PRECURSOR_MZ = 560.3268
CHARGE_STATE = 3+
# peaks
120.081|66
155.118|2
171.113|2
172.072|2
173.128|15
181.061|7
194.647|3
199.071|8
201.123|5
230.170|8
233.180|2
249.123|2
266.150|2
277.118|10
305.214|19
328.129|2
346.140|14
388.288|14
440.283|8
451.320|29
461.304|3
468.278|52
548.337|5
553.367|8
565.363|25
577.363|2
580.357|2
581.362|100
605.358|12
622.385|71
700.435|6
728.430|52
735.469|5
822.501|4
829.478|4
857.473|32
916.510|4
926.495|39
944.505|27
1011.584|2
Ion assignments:
451.320	y1
565.363	y2
622.385	y3
735.469	y4
822.501	y5
468.278	b1
581.362	b2
728.430	b3
857.473	b4
944.505	b5
548.337	y2-NH3
605.358	y3-NH3
926.495	b5-H2O
440.283	a1
553.367	a2
700.435	a3
829.478	a4
916.510	a5
171.113	int(LG)
172.072	int(GN)
173.128	int(SL-CO)
201.123	int(SL)
249.123	int(FE-CO)
277.118	int(FE)
120.081	imm(F)
305.214	intact tag
Putative peptide: [TMTpro]-YIFESLGNK[TMTpro] (prob. 99%)
Bond coverage: 8 of 8
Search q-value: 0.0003
Protein: Myosin-binding protein C, cardiac-type-like (LOC103067958, A0A9F2R9T7)
Protein positions: 418-426
Taxon: Python bivittatus

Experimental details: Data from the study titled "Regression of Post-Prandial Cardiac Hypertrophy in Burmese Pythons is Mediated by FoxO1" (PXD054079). The sample is from Python bivittatus. Experimental condition: material: heart ventricle tissue; mixed: pooled feeding timepoints (TMT multiplex). Digestion of the proteins employed trypsin. Acquisition instrument: Q Exactive HF-X. Processing: isotope clusters collapsed and converted to charge 1; other peaks left as measured.